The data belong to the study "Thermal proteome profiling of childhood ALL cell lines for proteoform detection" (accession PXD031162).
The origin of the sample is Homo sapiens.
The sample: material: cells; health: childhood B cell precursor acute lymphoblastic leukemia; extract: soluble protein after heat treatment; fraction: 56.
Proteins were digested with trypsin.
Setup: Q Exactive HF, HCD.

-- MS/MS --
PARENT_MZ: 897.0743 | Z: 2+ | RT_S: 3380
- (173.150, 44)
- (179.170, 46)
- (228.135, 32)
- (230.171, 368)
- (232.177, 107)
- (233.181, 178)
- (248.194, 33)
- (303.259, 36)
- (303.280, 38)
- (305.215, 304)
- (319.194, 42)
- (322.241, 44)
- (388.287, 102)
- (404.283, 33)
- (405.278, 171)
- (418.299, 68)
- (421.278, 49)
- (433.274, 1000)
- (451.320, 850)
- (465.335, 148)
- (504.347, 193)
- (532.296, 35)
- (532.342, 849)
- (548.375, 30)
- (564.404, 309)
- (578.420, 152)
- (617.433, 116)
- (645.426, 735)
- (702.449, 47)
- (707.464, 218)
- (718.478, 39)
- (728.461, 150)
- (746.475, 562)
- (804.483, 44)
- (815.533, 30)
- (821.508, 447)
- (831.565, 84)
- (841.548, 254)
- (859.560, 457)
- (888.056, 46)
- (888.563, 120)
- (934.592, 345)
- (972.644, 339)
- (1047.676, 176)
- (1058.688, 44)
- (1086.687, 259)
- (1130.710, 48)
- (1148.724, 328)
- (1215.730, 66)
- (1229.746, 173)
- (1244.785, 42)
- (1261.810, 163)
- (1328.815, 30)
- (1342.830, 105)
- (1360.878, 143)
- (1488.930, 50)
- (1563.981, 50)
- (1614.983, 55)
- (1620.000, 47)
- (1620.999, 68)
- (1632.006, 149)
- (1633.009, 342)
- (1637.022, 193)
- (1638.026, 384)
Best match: [TMTpro]-QVITLLNE[Methyl]LK[TMTpro]
Confidence: 0.90
Lower-ranked matches: none in contention
PTMs: a TMTpro tag on the N-terminus, methylation on E8 and a TMTpro tag on K10
Matched intensity: 75%
Bonds covered: 9 of 9
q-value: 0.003
From protein: 3-ketoacyl-CoA thiolase, peroxisomal (ACAA1, P09110)
Species: Homo sapiens
Precursor neutral mass: 1792.134 Da
Labelled peaks: internal-LN = 228.135, intact tag = 305.215, a1 = 405.278, b1 = 433.274, y1 = 451.320, a2 = 504.347, b2 = 532.342, y2 = 564.404, a3 = 617.433, b3 = 645.426, y3 = 707.464, a4 = 718.478, b4-H2O = 728.461, b4 = 746.475, y4-NH3 = 804.483, y4 = 821.508, a5 = 831.565, b5-H2O = 841.548, b5 = 859.560, precursor-NH3^2 = 888.563, y5 = 934.592, b6 = 972.644, y6 = 1047.676, a7 = 1058.688, b7 = 1086.687, y7-H2O = 1130.710, y7 = 1148.724, b8 = 1229.746, y8-NH3 = 1244.785, y8 = 1261.810, b9 = 1342.830, y9 = 1360.878